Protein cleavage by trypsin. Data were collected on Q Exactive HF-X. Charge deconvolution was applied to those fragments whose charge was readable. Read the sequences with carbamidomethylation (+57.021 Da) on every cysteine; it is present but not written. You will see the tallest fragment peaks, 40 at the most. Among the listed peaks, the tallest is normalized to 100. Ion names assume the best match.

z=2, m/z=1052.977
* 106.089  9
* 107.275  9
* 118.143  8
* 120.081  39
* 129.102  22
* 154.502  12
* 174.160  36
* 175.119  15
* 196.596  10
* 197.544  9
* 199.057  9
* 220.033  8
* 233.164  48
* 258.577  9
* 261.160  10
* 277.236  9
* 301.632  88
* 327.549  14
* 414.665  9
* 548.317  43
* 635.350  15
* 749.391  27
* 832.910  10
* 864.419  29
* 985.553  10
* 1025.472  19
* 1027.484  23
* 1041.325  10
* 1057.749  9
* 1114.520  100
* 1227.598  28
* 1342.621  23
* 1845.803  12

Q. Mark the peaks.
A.
- y1+, 175.12
- y4+, 548.32
- y5+, 635.35
- y6+, 749.39
- y7+, 864.42
- y8+, 1027.48
- y9+, 1114.52
- y10+, 1227.60
- y11+, 1342.62
- b2+, 261.16
- a2+, 233.16
- immonium F, 120.08

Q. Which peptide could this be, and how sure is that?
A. FLGSNDEDISYDNSPYIR (99%)

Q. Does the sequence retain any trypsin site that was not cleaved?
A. Missed sites: 0.